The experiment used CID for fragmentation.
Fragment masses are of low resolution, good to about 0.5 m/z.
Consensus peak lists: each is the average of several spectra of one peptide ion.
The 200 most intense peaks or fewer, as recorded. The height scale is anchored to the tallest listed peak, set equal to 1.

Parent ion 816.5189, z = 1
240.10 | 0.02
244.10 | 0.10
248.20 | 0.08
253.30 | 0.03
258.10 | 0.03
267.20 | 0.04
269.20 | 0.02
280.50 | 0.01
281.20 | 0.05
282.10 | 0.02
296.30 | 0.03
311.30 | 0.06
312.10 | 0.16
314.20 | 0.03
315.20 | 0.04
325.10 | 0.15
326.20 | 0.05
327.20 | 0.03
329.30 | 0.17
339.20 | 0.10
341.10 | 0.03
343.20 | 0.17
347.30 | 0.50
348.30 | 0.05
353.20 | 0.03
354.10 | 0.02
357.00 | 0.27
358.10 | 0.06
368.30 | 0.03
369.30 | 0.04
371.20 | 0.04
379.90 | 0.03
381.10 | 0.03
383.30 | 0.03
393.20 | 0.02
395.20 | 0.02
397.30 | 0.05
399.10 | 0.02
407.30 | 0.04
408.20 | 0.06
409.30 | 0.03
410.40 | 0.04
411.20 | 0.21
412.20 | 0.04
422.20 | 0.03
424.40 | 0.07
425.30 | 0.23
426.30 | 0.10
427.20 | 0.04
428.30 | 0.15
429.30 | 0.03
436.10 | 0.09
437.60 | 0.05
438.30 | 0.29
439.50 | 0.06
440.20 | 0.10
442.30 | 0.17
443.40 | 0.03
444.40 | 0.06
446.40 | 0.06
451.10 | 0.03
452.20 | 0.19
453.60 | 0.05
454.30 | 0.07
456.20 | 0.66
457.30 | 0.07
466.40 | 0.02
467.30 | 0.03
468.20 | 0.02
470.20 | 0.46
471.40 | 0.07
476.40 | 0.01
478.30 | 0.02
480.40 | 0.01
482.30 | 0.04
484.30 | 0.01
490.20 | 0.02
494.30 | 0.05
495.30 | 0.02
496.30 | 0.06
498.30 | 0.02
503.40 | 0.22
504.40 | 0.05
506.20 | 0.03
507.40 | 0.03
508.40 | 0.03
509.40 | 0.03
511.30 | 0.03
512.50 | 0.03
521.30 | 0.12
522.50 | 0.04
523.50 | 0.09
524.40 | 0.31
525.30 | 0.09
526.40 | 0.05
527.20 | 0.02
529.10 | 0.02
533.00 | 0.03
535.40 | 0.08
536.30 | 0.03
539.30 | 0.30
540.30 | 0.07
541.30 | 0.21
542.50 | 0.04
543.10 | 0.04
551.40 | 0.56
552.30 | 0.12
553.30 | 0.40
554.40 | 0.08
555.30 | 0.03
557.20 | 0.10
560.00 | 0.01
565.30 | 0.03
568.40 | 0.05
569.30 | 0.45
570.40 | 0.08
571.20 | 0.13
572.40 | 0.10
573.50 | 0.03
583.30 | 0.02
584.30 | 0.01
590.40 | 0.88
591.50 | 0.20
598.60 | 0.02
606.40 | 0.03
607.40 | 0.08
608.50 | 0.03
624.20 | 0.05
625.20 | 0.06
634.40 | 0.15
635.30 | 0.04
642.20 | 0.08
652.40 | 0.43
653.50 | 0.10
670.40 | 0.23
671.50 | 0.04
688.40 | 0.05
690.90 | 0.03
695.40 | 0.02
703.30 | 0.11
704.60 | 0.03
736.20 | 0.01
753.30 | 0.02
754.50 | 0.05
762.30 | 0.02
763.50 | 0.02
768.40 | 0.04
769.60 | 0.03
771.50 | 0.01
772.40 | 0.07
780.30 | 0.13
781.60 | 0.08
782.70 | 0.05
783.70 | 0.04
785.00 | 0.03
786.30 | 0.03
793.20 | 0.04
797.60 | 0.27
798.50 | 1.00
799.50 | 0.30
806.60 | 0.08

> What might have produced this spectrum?
* ILSGVVTK, probability 99%

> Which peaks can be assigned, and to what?
a4+ 343.20, y3+ 347.30, y4-H2O+ 428.30, y4-H2O+ 13C 429.30, a5+ 442.30, b5-H2O+ 452.20, b5+ 470.20, b5+ 13C 471.40, y5+ 503.40, y5+ 13C 504.40, a6+ 541.30, b6-H2O+ 551.40, b6-H2O+ 13C 552.30, b6+ 569.30, b6+ 13C 570.40, y6+ 590.40, y6+ 13C 591.50, b7-H2O+ 652.40, b7-H2O+ 13C 653.50, b7+ 670.40, b7+ 13C 671.50, prec-H2O+ 798.50

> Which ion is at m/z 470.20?
The annotation at m/z 470.20 is b5+, which stands for the first 5 residues (ILSGV), charge 1+.

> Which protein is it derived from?
Small ribosomal subunit protein uS17 (Rps11, P62282), residues 72 to 79.